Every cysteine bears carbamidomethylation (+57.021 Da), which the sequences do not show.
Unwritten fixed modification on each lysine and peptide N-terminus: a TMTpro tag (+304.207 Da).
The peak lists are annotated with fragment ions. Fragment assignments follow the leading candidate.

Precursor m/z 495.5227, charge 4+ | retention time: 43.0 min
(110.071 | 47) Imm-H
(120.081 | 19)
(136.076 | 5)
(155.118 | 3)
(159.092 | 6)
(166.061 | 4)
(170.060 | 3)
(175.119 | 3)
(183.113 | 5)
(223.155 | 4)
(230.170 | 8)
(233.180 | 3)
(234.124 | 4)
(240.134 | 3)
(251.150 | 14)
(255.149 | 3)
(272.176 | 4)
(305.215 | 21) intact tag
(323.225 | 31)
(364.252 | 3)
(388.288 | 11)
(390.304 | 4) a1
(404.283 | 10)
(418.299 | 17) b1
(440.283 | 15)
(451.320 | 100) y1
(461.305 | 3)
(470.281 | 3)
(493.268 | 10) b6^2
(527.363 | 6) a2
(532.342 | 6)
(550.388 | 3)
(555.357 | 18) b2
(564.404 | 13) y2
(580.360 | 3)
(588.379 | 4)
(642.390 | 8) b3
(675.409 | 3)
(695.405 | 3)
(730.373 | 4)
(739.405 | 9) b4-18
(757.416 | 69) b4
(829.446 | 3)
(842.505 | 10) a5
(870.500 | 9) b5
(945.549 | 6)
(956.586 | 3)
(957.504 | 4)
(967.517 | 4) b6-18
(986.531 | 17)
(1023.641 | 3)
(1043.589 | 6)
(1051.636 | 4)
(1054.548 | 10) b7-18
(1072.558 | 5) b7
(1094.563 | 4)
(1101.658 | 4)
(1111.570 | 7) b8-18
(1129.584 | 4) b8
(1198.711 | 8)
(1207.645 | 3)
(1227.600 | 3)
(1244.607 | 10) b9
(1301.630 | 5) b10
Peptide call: LHSDIDSGDGNIK [near certain]
Molecular formula: C72[13C]14H141N19[15N]4O29
Monoisotopic mass: 1978.0617 Da
Precursor error: +0.0 ppm
Protein: Cadherin 11 (Cdh11, F1MAH6)
Residues: 77-89
Protein's organism: Rattus norvegicus
Precursor neutral mass: 1978.062 Da
Stretches of unproven order: none

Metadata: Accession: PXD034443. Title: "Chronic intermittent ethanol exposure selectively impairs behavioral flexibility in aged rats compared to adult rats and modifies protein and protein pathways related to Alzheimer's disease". Organism(s): Rattus norvegicus. Experimental condition: material: hippocampus; time: young adult (8 weeks old at start); tmt mix: ethanol gavage and water gavage rats; fraction: 20. Proteins were subjected to digestion with trypsin. Spectra were acquired on Q Exactive HF.